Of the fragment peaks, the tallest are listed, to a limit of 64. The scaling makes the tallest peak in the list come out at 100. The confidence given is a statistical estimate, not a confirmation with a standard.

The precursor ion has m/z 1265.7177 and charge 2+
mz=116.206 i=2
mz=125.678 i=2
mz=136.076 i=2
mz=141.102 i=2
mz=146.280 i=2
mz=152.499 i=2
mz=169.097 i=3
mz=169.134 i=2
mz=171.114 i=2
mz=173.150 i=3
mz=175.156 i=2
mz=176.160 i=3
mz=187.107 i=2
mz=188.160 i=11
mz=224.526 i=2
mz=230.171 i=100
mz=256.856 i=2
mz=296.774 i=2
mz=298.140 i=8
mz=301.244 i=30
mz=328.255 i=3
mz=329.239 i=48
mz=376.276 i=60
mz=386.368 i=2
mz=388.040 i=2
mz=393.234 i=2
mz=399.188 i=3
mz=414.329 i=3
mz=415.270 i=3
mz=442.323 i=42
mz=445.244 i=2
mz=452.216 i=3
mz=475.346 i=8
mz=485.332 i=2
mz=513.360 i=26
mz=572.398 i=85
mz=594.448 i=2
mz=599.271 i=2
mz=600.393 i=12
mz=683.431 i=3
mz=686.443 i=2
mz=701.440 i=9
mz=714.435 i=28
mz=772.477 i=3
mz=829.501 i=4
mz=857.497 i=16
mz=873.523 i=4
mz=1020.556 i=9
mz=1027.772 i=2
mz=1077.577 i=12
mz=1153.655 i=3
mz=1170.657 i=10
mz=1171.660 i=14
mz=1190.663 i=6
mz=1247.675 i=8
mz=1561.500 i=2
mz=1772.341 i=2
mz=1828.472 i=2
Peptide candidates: {"[+229.1629]-VLASNE[+14.0157]YGIGLPAETAEPVK[+229.1629]": "good"}
Mods: a TMT 6/10/11-plex tag on the N-terminus, methylation on E6 and a TMT 6/10/11-plex tag on K20 | Chemical formula: C109[13C]8H190N24[15N]2O35 | Calculated mass: 2529.4096 Da | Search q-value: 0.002
Peak identities: 230.171 is intact tag, 572.398 is y3, 376.276 is y1, 329.239 is b1, 442.323 is b2, 301.244 is a1, 714.435 is b5, 513.360 is b3, 857.497 is b6, 1171.660 is y9 isotope, 600.393 is b4, 1077.577 is b8, 1170.657 is y9, 1020.556 is b7, 701.440 is y4, 298.140 is int. PAE, 475.346 is y2, 1247.675 is b10, 1190.663 is b9, 873.523 is y6, 829.501 is a6, 414.329 is a2, 169.097 is int. PA, 772.477 is y5, 683.431 is y4-H2O, 399.188 is int. PAET, 686.443 is a5, 599.271 is int. PAETAE, 171.114 is int. GI, 141.102 is int. PA-CO, 136.076 is imm Y

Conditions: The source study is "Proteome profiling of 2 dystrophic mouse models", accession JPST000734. Sampled organism(s): Mus musculus. Conditions of this sample: strain: C57BL/6 background; material: tibialis anterior muscle; health: mixed: healthy and Duchenne muscular dystrophy models; time: 16 weeks of age; multiplexed genotypes: wild type, mdx, mdx52 (3 mice each); fraction: IEF fraction 59. Digestion protease: trypsin. Acquisition: HCD on Q Exactive.